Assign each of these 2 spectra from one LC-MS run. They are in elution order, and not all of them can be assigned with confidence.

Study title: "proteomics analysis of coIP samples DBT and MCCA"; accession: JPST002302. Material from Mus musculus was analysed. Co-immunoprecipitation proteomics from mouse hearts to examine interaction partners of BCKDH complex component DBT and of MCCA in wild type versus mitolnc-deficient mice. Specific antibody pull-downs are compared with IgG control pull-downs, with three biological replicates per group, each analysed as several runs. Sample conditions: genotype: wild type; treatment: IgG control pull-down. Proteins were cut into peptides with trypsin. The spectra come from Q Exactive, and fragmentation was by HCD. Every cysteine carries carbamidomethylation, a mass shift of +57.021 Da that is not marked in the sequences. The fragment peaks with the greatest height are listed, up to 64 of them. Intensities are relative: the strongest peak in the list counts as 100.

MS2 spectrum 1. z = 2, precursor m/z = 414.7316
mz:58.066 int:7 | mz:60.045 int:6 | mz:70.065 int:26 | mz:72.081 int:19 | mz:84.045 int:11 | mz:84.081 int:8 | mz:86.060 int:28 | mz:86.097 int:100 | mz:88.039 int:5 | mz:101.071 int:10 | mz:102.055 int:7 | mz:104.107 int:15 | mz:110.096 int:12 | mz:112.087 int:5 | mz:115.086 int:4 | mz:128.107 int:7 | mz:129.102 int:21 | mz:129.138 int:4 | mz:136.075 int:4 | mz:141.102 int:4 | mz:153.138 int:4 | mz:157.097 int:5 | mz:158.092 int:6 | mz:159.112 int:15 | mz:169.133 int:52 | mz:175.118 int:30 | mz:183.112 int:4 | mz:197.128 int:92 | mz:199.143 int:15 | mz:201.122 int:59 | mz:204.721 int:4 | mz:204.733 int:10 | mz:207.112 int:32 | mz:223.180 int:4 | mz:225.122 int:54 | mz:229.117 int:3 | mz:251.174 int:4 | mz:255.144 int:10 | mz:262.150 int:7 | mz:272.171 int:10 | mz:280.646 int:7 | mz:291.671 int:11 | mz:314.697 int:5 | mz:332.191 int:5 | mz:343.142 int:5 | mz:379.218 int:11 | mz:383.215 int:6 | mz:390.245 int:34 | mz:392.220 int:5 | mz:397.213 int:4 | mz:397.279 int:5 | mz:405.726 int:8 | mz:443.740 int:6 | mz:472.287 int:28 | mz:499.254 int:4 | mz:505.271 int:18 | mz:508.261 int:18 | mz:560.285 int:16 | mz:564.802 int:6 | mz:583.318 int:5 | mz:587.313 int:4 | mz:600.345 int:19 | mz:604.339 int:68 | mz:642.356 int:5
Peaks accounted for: no assignments
Rank 1: unidentified

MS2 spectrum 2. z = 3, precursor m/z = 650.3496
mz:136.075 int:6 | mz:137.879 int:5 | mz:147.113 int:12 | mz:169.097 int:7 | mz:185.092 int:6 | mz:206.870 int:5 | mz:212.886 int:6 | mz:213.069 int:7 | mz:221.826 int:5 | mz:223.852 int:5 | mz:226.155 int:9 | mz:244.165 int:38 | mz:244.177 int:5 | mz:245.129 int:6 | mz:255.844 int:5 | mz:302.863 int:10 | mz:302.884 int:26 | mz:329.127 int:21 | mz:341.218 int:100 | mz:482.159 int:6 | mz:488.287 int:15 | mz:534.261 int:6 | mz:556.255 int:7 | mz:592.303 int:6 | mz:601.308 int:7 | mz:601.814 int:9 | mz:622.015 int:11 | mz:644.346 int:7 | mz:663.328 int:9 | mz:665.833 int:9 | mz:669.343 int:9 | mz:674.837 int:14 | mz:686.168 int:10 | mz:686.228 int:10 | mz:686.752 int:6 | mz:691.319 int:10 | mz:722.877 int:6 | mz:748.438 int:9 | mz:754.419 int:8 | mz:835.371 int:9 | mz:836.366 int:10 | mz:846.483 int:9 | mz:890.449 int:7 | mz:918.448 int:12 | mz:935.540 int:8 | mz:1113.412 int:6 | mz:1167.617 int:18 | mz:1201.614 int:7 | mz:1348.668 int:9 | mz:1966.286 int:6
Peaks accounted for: no assignments
Rank 1: none found